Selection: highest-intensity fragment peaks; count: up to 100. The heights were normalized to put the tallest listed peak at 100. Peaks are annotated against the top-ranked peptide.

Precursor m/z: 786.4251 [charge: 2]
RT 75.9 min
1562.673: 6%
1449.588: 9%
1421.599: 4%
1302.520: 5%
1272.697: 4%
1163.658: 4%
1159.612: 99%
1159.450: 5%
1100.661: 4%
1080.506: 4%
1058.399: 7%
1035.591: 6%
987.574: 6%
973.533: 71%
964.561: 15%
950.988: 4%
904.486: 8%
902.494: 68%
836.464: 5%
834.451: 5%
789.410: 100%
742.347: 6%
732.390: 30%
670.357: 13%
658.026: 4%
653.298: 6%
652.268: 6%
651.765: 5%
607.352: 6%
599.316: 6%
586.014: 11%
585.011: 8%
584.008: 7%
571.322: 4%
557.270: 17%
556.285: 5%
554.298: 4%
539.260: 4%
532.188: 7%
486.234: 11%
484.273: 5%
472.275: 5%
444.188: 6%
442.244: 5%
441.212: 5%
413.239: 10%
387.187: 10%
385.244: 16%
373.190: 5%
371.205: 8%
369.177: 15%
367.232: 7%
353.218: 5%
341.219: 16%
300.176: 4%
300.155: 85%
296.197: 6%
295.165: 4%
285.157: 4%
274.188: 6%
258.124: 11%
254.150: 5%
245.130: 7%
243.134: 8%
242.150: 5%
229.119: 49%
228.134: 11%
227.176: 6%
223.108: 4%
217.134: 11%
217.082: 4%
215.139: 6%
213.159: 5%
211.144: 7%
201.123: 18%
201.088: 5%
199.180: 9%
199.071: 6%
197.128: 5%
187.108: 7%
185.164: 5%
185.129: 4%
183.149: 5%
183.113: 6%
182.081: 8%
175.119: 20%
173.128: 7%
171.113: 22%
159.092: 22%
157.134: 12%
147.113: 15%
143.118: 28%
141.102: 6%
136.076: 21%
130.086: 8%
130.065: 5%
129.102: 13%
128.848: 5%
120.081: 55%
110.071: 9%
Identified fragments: [(175.119, "y1 +R"), (732.390, "y6"), (789.410, "y7 +G"), (902.494, "y8 +I"), (973.533, "y9 +A"), (1159.612, "y10 +W"), (1272.697, "y11 +I"), (229.119, "b2 +ID"), (300.155, "b3 +A"), (413.239, "b4 +I"), (599.316, "b5 +W"), (670.357, "b6 +A"), (201.123, "a2"), (385.244, "a4"), (571.322, "a5"), (143.118, "int IG-CO"), (157.134, "int AI-CO"), (171.113, "int IG"), (185.129, "int AI"), (197.128, "int PV"), (242.150, "int AIG"), (254.150, "int GPV"), (258.124, "int WA"), (296.197, "int PVV"), (353.218, "int GPVV"), (367.232, "int IGPV"), (371.205, "int AIW"), (442.244, "int AIWA"), (486.234, "int DAIW"), (159.092, "immonium W")]
Peptide candidates:
#1 IDAIWAIGPVVMMR | 99%
Mods: none; Bond coverage: 8 of 13; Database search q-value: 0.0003; Order taken from the database: I1-D2, P9-M13

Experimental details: The protease used was trypsin. Instrument: Orbitrap Exploris 480, HCD.